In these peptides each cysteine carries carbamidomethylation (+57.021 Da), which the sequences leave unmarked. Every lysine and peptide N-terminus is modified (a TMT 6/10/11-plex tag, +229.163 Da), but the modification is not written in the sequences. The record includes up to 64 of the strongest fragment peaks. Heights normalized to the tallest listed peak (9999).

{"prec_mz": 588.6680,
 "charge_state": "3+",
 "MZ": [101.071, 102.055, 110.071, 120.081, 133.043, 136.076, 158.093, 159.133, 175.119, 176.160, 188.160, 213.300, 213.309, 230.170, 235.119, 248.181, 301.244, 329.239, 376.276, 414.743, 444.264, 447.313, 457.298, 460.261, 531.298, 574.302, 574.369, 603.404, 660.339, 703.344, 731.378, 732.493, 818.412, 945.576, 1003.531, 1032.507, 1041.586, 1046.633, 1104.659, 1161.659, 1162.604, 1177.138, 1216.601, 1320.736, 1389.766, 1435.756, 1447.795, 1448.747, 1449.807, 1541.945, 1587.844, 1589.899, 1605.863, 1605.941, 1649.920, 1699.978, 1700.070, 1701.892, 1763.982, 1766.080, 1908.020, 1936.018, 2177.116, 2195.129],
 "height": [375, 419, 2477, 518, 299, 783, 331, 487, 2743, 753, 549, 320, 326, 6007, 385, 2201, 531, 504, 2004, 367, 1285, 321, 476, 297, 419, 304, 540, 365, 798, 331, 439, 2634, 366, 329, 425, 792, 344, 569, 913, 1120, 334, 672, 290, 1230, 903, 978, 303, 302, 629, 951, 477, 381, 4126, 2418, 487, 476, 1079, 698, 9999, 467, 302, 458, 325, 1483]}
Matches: {"VDSEASVDKVTR": "very high"}
PTMs: only the fixed ones; Chemical formula: C69[13C]8H132N18[15N]2O26; Mass error: -0.5 ppm; Bonds covered: 9 of 11; Protein: Delta-1-pyrroline-5-carboxylate synthase (ALDH18A1, P54886); Organism: Homo sapiens; Observed mass: 1762.982 Da; Order not shown by the fragments: V7-D8, V10-T11
Fragment annotation: {"imm. E": 102.055, "y1-NH3": 158.093, "y1": 175.119, "intact tag": 230.170, "a1": 301.244, "b1": 329.239, "b2": 444.264, "b3": 531.298, "b4": 660.339, "b5": 731.378, "y4": 732.493, "b6": 818.412, "b8": 1032.507, "y8": 1104.659, "y10": 1320.736, "b9": 1389.766, "y11": 1435.756, "prec": 1763.982}

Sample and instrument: The sample originates from Homo sapiens. Proteolytic enzyme: trypsin. Source instrument: Q Exactive HF-X. Fragments with a clear isotope pattern were recalculated as singly charged ions.